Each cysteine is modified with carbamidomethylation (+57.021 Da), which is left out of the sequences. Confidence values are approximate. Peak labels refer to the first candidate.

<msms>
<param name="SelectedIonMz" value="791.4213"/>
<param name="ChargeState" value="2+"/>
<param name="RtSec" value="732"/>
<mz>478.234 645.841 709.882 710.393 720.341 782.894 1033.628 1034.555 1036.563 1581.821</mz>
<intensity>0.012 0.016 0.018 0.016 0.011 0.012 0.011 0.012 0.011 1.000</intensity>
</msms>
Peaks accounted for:
| m/z | ion |
|---|---|
| 645.84 | y12(2+) |
| 709.88 | y13(2+) +K |
| 478.23 | b4 |
| 782.89 | precursor-NH3(2+) |
| 1581.82 | precursor |
Shortlist:
  YKDAANSDKTVTIR - tentative, 60%

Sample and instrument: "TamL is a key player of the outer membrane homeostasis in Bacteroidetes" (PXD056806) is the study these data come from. This sample is of Flavobacterium johnsoniae origin. Enzymatic digestion was performed using trypsin. The mass spectrometer used for acquisition was timsTOF Pro.